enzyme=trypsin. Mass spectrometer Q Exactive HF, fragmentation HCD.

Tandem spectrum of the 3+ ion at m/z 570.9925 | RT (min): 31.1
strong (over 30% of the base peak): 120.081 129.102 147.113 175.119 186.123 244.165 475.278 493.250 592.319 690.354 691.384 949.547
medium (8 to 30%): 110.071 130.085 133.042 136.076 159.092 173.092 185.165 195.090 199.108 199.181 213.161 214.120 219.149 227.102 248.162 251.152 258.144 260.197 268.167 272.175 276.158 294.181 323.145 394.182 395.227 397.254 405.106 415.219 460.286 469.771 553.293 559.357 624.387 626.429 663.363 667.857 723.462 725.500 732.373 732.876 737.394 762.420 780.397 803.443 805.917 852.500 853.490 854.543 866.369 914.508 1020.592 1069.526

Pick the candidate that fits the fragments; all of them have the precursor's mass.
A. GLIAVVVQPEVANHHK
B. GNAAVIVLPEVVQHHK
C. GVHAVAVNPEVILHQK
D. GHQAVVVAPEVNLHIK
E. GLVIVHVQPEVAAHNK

Choose D, GHQAVVVAPEVNLHIK. The number of matched b and y ions is 1 for A, 1 for B, 1 for C, 16 for D and 1 for E.

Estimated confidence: 99%
Fragment matches:
- H immonium, 110.071
- y1-H2O, 129.102
- y1-NH3, 130.085
- y1, 147.113
- int. VN-CO, 186.123
- b2, 195.090
- int. PE-CO, 199.108
- int. VN, 214.120
- int. PE, 227.102
- int. LH, 251.152
- y2, 260.197
- int. VAP, 268.167
- b3, 323.145
- b4, 394.182
- y3, 397.254
- y8 2+, 475.278
- b5, 493.250
- b6, 592.319
- y5, 624.387
- int. PEVNLH, 690.354
- b7, 691.384
- y6, 723.462
- b8, 762.420
- y7, 852.500
- y8, 949.547
- y9, 1020.592